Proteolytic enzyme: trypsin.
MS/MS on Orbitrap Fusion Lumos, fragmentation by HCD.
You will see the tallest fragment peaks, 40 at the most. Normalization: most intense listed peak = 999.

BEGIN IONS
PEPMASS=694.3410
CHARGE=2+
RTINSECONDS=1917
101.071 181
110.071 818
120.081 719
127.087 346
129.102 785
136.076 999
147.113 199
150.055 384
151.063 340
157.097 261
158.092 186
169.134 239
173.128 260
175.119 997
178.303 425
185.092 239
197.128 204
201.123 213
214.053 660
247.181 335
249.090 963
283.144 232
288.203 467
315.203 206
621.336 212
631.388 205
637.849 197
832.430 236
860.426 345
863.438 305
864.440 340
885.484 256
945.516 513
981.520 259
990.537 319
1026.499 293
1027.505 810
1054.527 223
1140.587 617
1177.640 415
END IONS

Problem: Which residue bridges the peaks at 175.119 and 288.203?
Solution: Spacing 113.084 -> leucine or isoleucine (L/I), residue mass 113.084.

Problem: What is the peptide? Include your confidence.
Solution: TM(+15.99)IYNQGFEIR
ID confidence: fairly high

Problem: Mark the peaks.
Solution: 175.119 -> y1 | 288.203 -> y2 | 621.336 -> y5 | 863.438 -> y7 | 1026.499 -> y8 | 249.090 -> b2 | 158.092 -> y1-NH3 | 185.092 -> b2-CH4SO | 101.071 -> immonium Q | 120.081 -> immonium F | 136.076 -> immonium Y